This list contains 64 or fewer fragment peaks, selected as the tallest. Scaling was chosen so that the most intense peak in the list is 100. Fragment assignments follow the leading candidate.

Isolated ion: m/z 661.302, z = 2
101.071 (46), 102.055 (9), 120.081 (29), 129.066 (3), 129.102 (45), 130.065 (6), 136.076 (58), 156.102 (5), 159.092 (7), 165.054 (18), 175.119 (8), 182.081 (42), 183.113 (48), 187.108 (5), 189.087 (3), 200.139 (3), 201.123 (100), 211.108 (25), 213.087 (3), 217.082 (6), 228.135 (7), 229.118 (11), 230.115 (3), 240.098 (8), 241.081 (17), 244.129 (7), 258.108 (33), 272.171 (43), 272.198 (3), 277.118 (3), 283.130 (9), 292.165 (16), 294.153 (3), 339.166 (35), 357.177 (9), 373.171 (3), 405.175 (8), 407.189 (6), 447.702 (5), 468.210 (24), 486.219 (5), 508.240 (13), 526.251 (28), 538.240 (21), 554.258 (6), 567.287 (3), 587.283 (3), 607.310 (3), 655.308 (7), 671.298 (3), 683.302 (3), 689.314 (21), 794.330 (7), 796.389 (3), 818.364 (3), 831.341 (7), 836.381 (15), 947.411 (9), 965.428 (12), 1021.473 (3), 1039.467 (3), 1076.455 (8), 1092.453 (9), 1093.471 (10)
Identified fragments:
182.08,y1
283.13,y2
526.25,y4
689.31,y5
836.38,y6
965.43,y7
229.12,b2
357.18,b3
486.22,b4
1039.47,b8
508.24,y4-H2O
671.30,y5-H2O
818.36,y6-H2O
947.41,y7-H2O
1076.46,y8-NH3
538.24,y8-H2O++
211.11,b2-H2O
339.17,b3-H2O
468.21,b4-H2O
102.06,a1
201.12,a2
189.09,internal DT-CO
200.14,internal VQ-CO
217.08,internal DT
228.14,internal VQ
230.12,internal QE-CO
240.10,internal QE-H2O
244.13,internal KD
258.11,internal QE
277.12,internal EF
292.17,internal YK
405.18,internal QEF
407.19,internal YKD
554.26,internal FYKD
101.07,imm. Q
120.08,imm. F
136.08,imm. Y
Peptide candidates:
* EVQEFYKDTY (99%)
Mods: none | Theoretical neutral mass: 1320.5874 Da | Intensity explained: 70% | Cleavages seen: 7 of 9 | Protein: CD9 antigen (CD9, P21926) | Measured neutral mass: 1320.589 Da

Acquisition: Species: Homo sapiens. Conditions of this sample: material: peripheral blood mononuclear cell nuclear extract; treatment: none (nuclear proteome); extract: nuclear extract, FASP digest; method: label-free, SAX fractionation; fraction: SAX pH 3. The fragmentation method was HCD.